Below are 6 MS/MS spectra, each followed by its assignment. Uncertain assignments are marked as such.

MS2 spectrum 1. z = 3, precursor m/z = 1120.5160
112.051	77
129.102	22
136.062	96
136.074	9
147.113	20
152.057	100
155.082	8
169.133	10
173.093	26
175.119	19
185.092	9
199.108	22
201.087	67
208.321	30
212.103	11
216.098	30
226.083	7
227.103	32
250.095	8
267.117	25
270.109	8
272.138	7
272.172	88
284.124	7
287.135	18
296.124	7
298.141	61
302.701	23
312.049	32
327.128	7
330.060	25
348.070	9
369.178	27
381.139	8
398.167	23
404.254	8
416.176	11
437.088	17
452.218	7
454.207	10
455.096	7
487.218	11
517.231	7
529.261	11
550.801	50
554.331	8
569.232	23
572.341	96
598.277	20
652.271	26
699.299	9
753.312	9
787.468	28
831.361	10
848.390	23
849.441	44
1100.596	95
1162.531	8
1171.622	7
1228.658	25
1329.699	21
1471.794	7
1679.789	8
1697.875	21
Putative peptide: AESQAETPNNQDT(+79.97)PVPEAATGAPSESKPATGVK [55%] / AESQAET(+79.97)PNNQDTPVPEAATGAPSESKPATGVK [30%]
Precursor neutral mass: 3358.526 Da
Fragment matches for the leading candidate:
mz,ion
129.102,y1-18
147.113,y1
173.093,a2
201.087,b2
270.109,b3-18
287.135,internal SQA
298.141,internal PEA
369.178,internal PEAA
398.167,b4-18
404.254,y4
416.176,b4
454.207,internal PNNQ
487.218,b5
529.261,internal PSESK
550.801,y11^2
554.331,y6-18
569.232,internal PNNQD
572.341,y6
699.299,b7-18
787.468,y8
849.441,y18^2
1100.596,y11
1228.658,y13
1329.699,y14
1697.875,y18

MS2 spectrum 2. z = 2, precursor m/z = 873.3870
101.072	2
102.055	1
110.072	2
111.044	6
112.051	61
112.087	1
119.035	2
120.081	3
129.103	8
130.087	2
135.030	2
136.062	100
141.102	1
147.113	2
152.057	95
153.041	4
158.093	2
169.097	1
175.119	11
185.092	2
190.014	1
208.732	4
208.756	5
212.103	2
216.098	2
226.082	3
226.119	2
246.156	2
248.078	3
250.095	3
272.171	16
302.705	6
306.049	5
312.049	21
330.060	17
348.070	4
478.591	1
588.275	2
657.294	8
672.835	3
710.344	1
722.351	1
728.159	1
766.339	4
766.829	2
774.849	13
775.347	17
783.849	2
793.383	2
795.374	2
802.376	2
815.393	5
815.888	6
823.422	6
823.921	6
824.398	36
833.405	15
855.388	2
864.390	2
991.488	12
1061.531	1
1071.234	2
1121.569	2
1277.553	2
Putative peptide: SSEQRS(+79.97)PTAFNTNAR [98%]
Mods: phosphorylation on S6; Monoisotopic mass: 1744.7530 Da; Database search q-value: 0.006; Precursor neutral mass: 1744.759 Da; Residues the ladder does not order: S1-R5, P7-T8, F10-N13
Fragment matches:
mz,ion
101.072,Imm-Q
102.055,Imm-E
112.087,Imm-R-17
120.081,Imm-F
158.093,y1-17
175.119,y1
246.156,y2
588.275,b5
657.294,b6-98
672.835,y12-98^2
722.351,y6
793.383,y7
824.398,parent-98^2
855.388,b8-98
864.390,parent-18^2
991.488,y9

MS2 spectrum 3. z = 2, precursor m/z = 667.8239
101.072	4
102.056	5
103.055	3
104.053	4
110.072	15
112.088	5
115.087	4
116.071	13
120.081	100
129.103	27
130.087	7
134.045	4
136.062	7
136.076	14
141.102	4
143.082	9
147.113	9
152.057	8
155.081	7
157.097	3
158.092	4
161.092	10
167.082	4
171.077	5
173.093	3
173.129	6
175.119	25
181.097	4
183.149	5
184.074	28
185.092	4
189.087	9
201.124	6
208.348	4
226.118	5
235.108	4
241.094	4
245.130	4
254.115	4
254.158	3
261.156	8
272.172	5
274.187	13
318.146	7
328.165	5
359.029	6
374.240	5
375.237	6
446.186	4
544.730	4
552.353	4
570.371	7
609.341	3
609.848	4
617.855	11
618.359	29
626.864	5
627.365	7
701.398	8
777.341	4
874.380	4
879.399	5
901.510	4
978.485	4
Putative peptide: STFSIT(+79.97)PFLNK [80%] / STFS(+79.97)ITPFLNK [15%]
Precursor neutral mass: 1333.633 Da
Fragment matches for the leading candidate:
mz,ion
120.081,Imm-F
129.103,y1-18
130.087,y1-17
147.113,y1
161.092,a2
171.077,b2-18
189.087,b2
261.156,y2
318.146,b3-18
374.240,y3
618.359,y5
701.398,y6-98
901.510,y8-98

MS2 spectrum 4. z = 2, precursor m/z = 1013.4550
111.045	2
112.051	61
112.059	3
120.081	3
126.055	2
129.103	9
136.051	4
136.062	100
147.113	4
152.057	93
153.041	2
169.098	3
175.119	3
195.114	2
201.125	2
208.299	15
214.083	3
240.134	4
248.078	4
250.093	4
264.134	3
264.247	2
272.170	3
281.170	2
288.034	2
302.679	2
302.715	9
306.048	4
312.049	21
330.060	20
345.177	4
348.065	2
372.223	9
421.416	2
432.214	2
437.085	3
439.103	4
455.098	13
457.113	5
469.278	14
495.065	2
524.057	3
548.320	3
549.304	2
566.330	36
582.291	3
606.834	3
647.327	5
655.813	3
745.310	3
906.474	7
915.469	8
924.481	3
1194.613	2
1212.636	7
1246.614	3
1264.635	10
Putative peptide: SSGLSSVPAS(+79.97)RPSS(+79.97)PPPGAK [35%] / SSGLSS(+79.97)VPASRPSS(+79.97)PPPGAK [25%] / SSGLSSVPASRPS(+79.97)S(+79.97)PPPGAK [10%] / none of these [30%]
Precursor neutral mass: 2024.895 Da
Fragment matches for the leading candidate:
mz,ion
129.103,y1-18
147.113,y1
201.125,y2-17
214.083,b3-18
345.177,b4
372.223,y4
432.214,b5
469.278,y5
549.304,y6-17
566.330,y6
655.813,y13-98^2

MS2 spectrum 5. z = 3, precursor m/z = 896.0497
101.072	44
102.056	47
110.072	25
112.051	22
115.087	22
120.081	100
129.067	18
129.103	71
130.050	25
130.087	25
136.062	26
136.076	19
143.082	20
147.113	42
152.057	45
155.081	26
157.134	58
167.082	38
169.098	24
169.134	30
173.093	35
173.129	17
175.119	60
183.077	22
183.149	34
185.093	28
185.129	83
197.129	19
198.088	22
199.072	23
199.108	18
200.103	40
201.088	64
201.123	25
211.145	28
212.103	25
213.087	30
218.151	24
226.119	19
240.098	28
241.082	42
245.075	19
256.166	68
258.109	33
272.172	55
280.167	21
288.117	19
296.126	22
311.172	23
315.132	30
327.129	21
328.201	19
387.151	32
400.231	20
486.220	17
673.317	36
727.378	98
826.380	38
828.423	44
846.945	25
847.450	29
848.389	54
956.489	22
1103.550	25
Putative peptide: AQDPDTTMEGES(+79.97)QLFQTPTEQPR [55%] / AQDPDTT(+79.97)MEGESQLFQTPTEQPR [20%] / AQDPDT(+79.97)TMEGESQLFQTPTEQPR [15%]
Precursor neutral mass: 2685.127 Da
Fragment matches for the leading candidate:
mz,ion
101.072,Imm-Q
102.056,Imm-E
120.081,Imm-F
175.119,y1
183.077,b2-17
200.103,b2
272.172,y2
315.132,b3
400.231,y3
727.378,y6
828.423,y7
956.489,y8
1103.550,y9

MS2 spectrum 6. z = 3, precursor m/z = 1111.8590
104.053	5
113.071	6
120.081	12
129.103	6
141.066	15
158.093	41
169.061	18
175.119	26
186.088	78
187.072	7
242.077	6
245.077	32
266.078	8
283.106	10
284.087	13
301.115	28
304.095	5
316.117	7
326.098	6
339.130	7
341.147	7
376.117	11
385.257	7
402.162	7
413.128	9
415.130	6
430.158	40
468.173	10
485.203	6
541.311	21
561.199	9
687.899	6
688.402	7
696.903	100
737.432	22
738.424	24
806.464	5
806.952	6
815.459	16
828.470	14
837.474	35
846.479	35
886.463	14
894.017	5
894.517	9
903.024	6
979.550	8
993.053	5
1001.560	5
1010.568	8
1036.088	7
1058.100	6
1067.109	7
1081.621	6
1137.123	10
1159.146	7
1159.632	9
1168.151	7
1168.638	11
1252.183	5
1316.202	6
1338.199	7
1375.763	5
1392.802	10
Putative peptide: NADEMGDSVSDLSQLPTT(+79.97)PTISTRPGPTPLR [90%]
Mods: phosphorylation on T18; Monoisotopic mass: 3332.5596 Da; Precursor neutral mass: 3332.555 Da; Residues the ladder does not order: N1-A2, G6-L15, P16-T18, P19-I21, S22-R24, P25-T28, P29-L30
Fragment matches:
mz,ion
104.053,Imm-M
158.093,a2
169.061,b2-17
175.119,y1
186.088,b2
187.072,internal AD
245.077,internal DE
283.106,b3-18
284.087,b3-17
301.115,b3
304.095,internal MGD
316.117,internal ADE
376.117,internal DEM
385.257,y3
402.162,a4
413.128,b4-17
430.158,b4
541.311,y10^2
561.199,b5
687.899,y13-18^2
688.402,y13-18^2+i
696.903,y13^2
737.432,y7
738.424,y14-98^2
837.474,y16-98^2
886.463,y16^2
894.017,y17-98^2
894.517,y17-98^2+i
1001.560,y19-98^2
1058.100,y20-98^2
1081.621,y10
1252.183,y24-98^2
1338.199,y26-98^2
1375.763,y13-17
1392.802,y13

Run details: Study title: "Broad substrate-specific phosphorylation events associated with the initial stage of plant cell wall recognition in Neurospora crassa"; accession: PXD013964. The sample was sourced from Neurospora crassa. Proteins were subjected to digestion with trypsin. Mass spectrometer: Q Exactive.